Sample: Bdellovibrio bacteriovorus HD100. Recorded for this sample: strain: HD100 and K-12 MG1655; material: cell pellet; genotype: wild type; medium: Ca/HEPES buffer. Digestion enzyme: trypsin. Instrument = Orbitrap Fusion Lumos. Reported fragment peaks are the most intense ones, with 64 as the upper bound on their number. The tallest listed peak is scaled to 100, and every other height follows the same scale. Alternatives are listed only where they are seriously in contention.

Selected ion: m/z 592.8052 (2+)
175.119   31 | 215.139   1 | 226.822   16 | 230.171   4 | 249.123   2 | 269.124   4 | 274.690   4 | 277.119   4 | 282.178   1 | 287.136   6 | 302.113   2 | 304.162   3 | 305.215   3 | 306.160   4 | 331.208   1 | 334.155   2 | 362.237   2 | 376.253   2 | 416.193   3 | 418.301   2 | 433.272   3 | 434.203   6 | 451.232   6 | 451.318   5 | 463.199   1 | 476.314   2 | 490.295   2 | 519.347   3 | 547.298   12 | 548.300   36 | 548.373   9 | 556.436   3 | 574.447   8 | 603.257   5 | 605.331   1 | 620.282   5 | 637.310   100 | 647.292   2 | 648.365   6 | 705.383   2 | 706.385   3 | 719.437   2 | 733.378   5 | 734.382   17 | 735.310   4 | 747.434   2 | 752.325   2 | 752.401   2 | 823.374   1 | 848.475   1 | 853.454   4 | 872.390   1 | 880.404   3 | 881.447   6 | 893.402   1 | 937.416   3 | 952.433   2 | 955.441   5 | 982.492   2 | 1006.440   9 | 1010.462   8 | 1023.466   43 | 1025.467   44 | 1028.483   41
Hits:
#1 [+304.2071]-GADWFER, 0.99
Intensity explained: 48% | Bonds covered: 6 of 6 | Taxon: Bdellovibrio bacteriovorus | Residues whose order the peaks leave open: none
Peak assignments:
y1	175.119
int(FE-28)	249.123
int(FE)	277.119
y2-17	287.136
int(DW)	302.113
y2	304.162
cleaved tag	305.215
int(WF-28)	306.160
int(WF)	334.155
b1	362.237
b2	433.272
y3-17	434.203
y3	451.232
int(WFE)	463.199
b3	548.300
y4-17	620.282
y4	637.310
a4	706.385
b4	734.382
y5-17	735.310
y6	823.374
a5	853.454
b5	881.447